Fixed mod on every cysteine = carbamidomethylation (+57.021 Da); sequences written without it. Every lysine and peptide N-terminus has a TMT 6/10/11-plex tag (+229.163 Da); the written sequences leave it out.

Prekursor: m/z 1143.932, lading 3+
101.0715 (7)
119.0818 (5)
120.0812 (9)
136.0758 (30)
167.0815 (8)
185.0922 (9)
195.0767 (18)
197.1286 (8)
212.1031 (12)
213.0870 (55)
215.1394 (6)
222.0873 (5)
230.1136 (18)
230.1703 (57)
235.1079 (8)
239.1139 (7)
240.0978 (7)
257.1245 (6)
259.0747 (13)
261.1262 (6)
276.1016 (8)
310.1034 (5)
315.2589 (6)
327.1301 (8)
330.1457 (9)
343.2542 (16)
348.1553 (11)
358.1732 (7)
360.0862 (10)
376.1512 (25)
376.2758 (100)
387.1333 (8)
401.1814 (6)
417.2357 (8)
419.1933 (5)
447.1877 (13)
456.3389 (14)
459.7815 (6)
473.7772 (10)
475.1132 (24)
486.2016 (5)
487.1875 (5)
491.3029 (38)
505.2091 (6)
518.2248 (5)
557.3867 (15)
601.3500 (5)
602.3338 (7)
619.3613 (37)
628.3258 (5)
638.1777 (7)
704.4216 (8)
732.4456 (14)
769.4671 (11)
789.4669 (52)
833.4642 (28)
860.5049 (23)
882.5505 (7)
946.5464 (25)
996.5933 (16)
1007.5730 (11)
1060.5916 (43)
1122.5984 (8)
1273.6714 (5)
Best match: LLTM[+15.9949]EINPDYAAITQQM[+15.9949]LDFAGLQDK
How sure: 0.99
Mods: oxidation on M4 and oxidation on M17 | Elemental formula: C146[13C]8H247N33[15N]2O48S2 | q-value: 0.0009 | Protein's organism: Mus musculus | Precursor neutral mass: 3428.774 Da
Peak labels:
* 101.0715 = Q immonium
* 120.0812 = F immonium
* 136.0758 = Y immonium
* 185.0922 = int(PD-CO)
* 197.1286 = int(LT-H2O)
* 212.1031 = int(NP)
* 213.0870 = int(PD)
* 215.1394 = int(LT)
* 230.1136 = int(TQ)
* 230.1703 = whole tag
* 235.1079 = int(YA)
* 257.1245 = int(QQ)
* 261.1262 = int(M[+15.9949]L)
* 276.1016 = int(QM[+15.9949])
* 315.2589 = a1
* 327.1301 = int(NPD)
* 343.2542 = b1
* 358.1732 = int(TQQ)
* 376.1512 = int(PDY)
* 376.2758 = y1
* 447.1877 = int(PDYA)
* 456.3389 = b2
* 491.3029 = y2
* 505.2091 = int(TQQM[+15.9949])
* 518.2248 = int(PDYAA)
* 557.3867 = b3
* 601.3500 = y3-H2O
* 602.3338 = y3-NH3
* 619.3613 = y3
* 704.4216 = b4
* 732.4456 = y4
* 769.4671 = b5-CH4SO
* 789.4669 = y5
* 833.4642 = b5
* 860.5049 = y6
* 882.5505 = b6-CH4SO
* 946.5464 = b6
* 996.5933 = b7-CH4SO
* 1007.5730 = y7
* 1060.5916 = b7
* 1122.5984 = y8

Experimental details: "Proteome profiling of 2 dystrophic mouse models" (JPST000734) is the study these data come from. Sample from Mus musculus. The sample: strain: C57BL/6 background; material: tibialis anterior muscle; health: mixed: healthy and Duchenne muscular dystrophy models; multiplexed genotypes: wild type, mdx, mdx52 (3 mice each); fraction: IEF fraction 08. For digestion, trypsin was used. Instrument: Q Exactive, HCD.